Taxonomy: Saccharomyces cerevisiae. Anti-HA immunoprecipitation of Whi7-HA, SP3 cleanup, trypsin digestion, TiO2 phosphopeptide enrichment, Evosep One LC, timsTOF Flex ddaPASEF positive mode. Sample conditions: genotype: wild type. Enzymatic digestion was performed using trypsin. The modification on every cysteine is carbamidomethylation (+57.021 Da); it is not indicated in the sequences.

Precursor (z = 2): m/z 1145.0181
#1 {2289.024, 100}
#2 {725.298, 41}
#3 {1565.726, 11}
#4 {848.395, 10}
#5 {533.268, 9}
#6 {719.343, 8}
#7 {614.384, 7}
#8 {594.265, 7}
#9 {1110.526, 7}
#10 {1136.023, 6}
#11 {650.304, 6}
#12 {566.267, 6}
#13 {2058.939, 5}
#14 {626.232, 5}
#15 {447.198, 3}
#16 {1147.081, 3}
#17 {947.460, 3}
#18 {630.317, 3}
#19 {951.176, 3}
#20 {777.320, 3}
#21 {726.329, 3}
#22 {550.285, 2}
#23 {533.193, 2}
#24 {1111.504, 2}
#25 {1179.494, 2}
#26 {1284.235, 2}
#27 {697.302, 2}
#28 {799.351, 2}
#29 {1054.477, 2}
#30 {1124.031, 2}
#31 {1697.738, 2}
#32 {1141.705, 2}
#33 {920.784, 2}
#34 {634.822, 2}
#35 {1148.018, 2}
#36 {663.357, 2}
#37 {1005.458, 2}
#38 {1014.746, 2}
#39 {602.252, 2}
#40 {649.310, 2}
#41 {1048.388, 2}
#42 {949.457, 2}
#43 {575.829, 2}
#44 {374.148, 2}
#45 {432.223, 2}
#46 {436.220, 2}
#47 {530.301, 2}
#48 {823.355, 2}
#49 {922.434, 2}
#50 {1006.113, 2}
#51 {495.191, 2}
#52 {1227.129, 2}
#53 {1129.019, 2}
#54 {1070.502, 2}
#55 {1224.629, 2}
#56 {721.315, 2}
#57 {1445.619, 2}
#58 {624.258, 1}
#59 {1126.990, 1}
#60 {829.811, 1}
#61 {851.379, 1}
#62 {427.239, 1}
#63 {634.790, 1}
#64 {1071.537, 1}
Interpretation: MVTDFMPEDIYVEWTNNGK (confidence 99%)
Modifications: none; Calculated mass: 2288.0130 Da; Share of listed intensity explained: 66%; Bond coverage: 10 of 18; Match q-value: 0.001
Fragment assignments: y4 432.223, y5 533.268, y6 719.343, y7 848.395, y8 947.460, y9 1110.526, y17 2058.939, b4 447.198, b5 594.265, b6 725.298, b10 1179.494, y18-H2O(2+) 1070.502, a5 566.267, precursor-H2O(2+) 1136.023, precursor 2289.024, TDFM internal 495.191